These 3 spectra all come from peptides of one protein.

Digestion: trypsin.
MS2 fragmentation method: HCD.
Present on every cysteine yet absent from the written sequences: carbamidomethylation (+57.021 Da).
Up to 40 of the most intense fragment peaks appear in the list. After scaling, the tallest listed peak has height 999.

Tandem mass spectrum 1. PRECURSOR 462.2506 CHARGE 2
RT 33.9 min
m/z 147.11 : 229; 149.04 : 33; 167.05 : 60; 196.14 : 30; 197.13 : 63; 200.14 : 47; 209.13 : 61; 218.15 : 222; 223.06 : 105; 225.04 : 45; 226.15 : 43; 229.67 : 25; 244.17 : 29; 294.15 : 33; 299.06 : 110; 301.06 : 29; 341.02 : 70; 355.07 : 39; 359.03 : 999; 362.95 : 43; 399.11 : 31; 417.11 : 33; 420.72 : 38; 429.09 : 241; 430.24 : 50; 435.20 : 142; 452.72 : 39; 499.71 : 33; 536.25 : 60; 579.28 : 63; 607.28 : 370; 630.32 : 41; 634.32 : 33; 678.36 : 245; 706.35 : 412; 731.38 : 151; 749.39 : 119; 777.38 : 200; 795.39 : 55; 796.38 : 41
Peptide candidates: {"RYDTAVAK": 0.99}
Fragment ions:
y1: 147.11
y2: 218.15
b3: 435.20
b4: 536.25
b5: 607.28
b6: 706.35
b7: 777.38
y2-H2O: 200.14
a5: 579.28
a6: 678.36
a7: 749.39

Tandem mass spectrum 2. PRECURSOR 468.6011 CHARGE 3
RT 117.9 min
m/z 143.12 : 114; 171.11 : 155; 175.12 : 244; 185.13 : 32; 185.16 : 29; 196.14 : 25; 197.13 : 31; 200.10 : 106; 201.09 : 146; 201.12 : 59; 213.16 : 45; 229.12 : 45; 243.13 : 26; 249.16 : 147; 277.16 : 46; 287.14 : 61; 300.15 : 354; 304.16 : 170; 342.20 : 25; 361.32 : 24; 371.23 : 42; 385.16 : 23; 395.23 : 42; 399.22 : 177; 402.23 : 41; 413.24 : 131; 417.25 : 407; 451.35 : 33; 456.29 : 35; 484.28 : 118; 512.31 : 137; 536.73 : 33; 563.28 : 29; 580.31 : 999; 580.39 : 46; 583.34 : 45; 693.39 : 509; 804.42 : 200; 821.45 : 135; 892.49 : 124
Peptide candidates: {"VAEVLAQIYIER": 0.99}
Fragment ions:
y1: 175.12
y2: 304.16
y3: 417.25
y4: 580.31
y5: 693.39
y6: 821.45
y7: 892.49
b2: 171.11
b3: 300.15
b4: 399.22
b5: 512.31
b6: 583.34
y2-NH3: 287.14
y4-NH3: 563.28
y6-NH3: 804.42
y6-H2O(2+): 402.23
a2: 143.12
a4: 371.23
int LA: 185.13
int VL-CO: 185.16
int AQ: 200.10
int AE: 201.09
int EV-CO: 201.12
int VL: 213.16
int EV: 229.12
int IE: 243.13
int IY-CO: 249.16
int IY: 277.16
int EVL: 342.20
int AEVL: 413.24

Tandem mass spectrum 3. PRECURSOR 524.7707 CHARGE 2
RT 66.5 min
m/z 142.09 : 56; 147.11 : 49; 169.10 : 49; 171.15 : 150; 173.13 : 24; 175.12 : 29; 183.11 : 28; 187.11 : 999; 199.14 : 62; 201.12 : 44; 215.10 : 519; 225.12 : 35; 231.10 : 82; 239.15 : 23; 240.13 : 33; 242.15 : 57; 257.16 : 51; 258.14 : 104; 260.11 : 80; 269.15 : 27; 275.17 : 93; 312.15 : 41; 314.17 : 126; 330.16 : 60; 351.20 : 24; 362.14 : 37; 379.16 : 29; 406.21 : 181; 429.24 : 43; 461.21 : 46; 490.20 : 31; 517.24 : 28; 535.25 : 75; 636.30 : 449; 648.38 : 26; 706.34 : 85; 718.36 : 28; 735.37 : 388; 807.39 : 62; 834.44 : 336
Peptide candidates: {"DVVVTEMQK": 0.99}
Fragment ions:
y1: 147.11
y2: 275.17
y3: 406.21
y4: 535.25
y5: 636.30
y6: 735.37
y7: 834.44
b2: 215.10
b3: 314.17
y2-H2O: 257.16
y2-NH3: 258.14
y4-H2O: 517.24
a2: 187.11
int VV-CO: 171.15
int VT-CO: 173.13
int VT-H2O: 183.11
int VV: 199.14
int VT: 201.12
int TE: 231.10
int MQ: 260.11
int VTE-H2O: 312.15
int VTE: 330.16
int TEM: 362.14
int VVTE: 429.24
int VTEM: 461.21
int TEMQ: 490.20

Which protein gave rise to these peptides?
Uncharacterized protein (B9G79_17195, A0A1Z3NCH7, Bdellovibrio bacteriovorus).

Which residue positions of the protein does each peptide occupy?
VAEVLAQIYIER (284-295), RYDTAVAK (331-338), DVVVTEMQK (469-477).

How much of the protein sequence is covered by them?
Of the 627 residues in the protein, the peptides cover 29, or 5%.